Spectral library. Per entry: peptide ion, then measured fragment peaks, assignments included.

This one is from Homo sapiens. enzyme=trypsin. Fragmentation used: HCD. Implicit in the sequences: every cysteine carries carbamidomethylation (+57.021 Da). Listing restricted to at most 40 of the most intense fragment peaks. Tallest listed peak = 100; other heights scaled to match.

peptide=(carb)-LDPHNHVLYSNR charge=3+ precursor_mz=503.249
127.086,14
129.102,66 a1
133.085,11
136.075,11 immonium Y
147.112,12
157.097,30 b1
166.060,9
175.088,12
175.118,13 y1
201.122,11
229.118,10
229.615,8
235.118,35 internal PH
252.108,19 internal HN
293.147,16
349.158,11 internal PHN
358.609,10
376.192,20 y3
379.170,10 b6 2+
412.877,24 y10 3+
455.249,12
458.223,14
481.768,10
486.219,32 internal PHNH
539.255,75 y4
552.767,8
561.773,13 y9-NH3 2+
570.287,42 y9 2+
575.277,8
585.289,10 internal PHNHV
609.810,10 y10-H2O 2+
610.302,10
618.812,60 y10 2+
652.338,100 y5
714.327,8
751.404,30 y6
757.333,17 b6
802.425,13
888.464,28 y7
1002.507,34 y8
Reliability: almost certain